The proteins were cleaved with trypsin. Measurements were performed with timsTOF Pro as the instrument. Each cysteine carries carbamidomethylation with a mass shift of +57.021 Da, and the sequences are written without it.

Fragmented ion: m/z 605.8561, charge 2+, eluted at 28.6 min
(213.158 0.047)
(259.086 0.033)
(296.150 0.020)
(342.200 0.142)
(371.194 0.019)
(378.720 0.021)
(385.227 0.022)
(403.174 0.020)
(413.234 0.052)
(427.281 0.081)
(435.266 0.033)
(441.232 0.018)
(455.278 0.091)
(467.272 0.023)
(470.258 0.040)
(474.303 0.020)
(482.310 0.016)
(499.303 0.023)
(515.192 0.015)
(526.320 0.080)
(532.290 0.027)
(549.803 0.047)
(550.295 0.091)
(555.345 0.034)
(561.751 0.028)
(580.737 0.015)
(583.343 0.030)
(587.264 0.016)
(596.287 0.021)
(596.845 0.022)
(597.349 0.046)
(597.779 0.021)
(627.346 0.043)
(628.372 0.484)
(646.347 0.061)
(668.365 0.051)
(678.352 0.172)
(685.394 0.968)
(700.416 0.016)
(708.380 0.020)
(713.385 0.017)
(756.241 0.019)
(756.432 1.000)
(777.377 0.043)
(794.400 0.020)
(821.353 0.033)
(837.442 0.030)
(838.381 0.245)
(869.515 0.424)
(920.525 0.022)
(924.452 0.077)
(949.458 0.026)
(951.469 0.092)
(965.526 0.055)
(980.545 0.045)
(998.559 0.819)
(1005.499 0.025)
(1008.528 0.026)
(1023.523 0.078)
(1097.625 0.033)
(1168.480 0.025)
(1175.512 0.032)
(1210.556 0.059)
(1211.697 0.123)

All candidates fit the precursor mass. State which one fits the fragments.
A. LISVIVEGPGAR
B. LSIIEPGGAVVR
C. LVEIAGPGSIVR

C

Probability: 0.99
What each peak is: 474.303 is y4, 628.372 is y6, 685.394 is y7, 756.432 is y8, 378.720 is y8^2, 869.515 is y9, 435.266 is y9^2, 998.559 is y10, 1097.625 is y11, 213.158 is b2, 342.200 is b3, 455.278 is b4, 526.320 is b5, 583.343 is b6, 668.365 is y7-17, 980.545 is y10-18, 555.345 is a6, 596.845 is precursor-18^2, 597.349 is precursor-17^2, 413.234 is int. VEIA